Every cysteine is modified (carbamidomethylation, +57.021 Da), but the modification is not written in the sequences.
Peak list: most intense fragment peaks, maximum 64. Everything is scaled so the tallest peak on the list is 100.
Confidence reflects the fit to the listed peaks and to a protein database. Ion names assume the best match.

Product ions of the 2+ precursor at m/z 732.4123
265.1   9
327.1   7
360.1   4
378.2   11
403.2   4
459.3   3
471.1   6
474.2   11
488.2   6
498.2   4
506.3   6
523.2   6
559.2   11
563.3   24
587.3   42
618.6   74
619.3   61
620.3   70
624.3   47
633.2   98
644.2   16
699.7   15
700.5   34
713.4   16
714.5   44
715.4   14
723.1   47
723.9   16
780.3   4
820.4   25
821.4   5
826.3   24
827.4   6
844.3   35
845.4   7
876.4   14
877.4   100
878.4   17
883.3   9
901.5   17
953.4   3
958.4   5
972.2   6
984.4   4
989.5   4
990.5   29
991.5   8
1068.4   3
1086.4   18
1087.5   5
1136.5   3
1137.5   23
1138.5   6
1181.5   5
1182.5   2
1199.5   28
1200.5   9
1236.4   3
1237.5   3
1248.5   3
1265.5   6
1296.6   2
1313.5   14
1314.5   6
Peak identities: 265.1: y2 +NK(+4.03); 378.2: y3 +I; 506.3: y4 +Q; 563.3: y5 +G; 620.3: y6 +G; 820.4: y8 +SL; 877.4: y9 +G; 990.5: y10 +L; 1137.5: y11 +M(+15.99); 1265.5: y12 +Q; 633.2: y12++; 327.1: b3 +VVQ; 474.2: b4 +M(+15.99); 587.3: b5 +L; 644.2: b6 +G; 844.3: b8 +SL; 901.5: b9 +G; 958.4: b10 +G; 1086.4: b11 +Q; 1199.5: b12 +I; 1313.5: b13 +N; 360.1: y3-H2O; 488.2: y4-H2O; 1248.5: y12-NH3; 624.3: y12-H2O++; 826.3: b8-H2O; 883.3: b9-H2O; 1068.4: b11-H2O; 1181.5: b12-H2O; 1296.6: b13-NH3; 559.2: a5; 723.1: precursor-H2O++; 821.4: y8 isotope; 845.4: b8 isotope; 878.4: y9 isotope; 991.5: y10 isotope; 1087.5: b11 isotope; 1138.5: y11 isotope; 1200.5: b12 isotope; 1314.5: b13 isotope
Top hit: VVQM(+15.99)LGSLGGQINK(+4.03)
ID confidence: confident
Modified residues: oxidation on M4 and a SILAC label on K14; Calculated mass: 1462.8116 Da; Bond coverage: 11 of 13; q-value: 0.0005; Neutral mass: 1462.810 Da; Residues the ladder does not order: S7-L8

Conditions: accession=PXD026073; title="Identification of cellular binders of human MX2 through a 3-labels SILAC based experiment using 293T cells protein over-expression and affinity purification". The sample was prepared from Homo sapiens. Conditions of this sample: strain: 293T; material: cell lysate; extract: streptavidin affinity purification. Proteolytic enzyme: trypsin. Tandem mass spectra were obtained on LTQ Orbitrap Velos. Expect fragment mass errors of up to 0.5 m/z.